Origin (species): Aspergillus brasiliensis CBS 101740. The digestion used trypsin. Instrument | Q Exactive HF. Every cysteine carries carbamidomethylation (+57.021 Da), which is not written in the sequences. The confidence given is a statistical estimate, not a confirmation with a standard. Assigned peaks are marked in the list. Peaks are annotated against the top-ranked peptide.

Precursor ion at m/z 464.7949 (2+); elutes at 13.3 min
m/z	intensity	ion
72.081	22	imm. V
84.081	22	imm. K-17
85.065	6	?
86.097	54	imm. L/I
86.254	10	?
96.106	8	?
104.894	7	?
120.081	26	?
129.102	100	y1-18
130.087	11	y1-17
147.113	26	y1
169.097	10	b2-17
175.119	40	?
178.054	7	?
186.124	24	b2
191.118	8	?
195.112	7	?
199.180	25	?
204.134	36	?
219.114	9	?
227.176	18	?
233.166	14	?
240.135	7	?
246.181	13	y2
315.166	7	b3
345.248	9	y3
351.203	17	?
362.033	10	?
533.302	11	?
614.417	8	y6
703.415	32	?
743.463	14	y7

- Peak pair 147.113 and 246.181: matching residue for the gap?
  The peaks are 99.068 apart, matching valine (V) with residue mass 99.068.

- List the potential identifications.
  GKEGIVVVK
Posterior probability: 99%

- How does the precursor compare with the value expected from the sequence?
  The m/z should be 464.7949 in theory, so the error is -0.1 ppm.

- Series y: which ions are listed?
  y1, y2, y3, y6 and y7.